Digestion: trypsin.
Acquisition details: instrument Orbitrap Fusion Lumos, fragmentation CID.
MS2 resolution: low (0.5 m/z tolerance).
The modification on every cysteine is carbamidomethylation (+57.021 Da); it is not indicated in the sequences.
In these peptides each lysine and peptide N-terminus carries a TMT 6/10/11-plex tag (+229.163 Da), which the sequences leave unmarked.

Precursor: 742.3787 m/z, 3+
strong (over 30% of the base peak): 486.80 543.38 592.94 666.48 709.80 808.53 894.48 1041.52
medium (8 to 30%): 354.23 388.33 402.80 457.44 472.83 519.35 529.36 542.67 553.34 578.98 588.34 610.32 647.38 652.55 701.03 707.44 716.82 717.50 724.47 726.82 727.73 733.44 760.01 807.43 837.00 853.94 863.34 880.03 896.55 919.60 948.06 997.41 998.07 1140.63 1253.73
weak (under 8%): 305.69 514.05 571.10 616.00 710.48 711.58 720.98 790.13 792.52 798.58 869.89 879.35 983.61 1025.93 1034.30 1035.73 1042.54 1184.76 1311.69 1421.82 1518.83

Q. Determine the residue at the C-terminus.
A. Arginine [R].

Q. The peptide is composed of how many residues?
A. 19 amino acid residues.

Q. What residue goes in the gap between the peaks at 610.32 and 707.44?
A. The spacing comes out at 97.12. That corresponds to proline (P), residue mass 97.05.

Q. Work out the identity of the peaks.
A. y4+ (388.33) | y5+ (519.35) | y6+ (647.38) | y7+ (807.43) | y8+ (894.48) | y9+ (1041.52) | y10+ (1140.63) | y10++ (571.10) | y11+ (1253.73) | y13+ (1421.82) | y14+ (1518.83) | y14++ (760.01) | y15++ (808.53) | y16++ (837.00) | b3+ (553.34) | b4+ (610.32) | b4++ (305.69) | b5+ (707.44) | b5++ (354.23) | b6++ (402.80) | b8++ (486.80) | b9++ (543.38) | b10+ (1184.76) | b10++ (592.94) | b11++ (666.48) | b12++ (709.80) | b13++ (790.13) | b14++ (853.94) | b15++ (919.60) | b16++ (948.06) | b17++ (997.41) | b18++ (1025.93) | y17-H2O++ (896.55) | b12-H2O++ (701.03) | y9+ isotope (1042.54)

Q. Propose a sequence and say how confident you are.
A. DAHGPPPALVFSCQMGVGR 0.99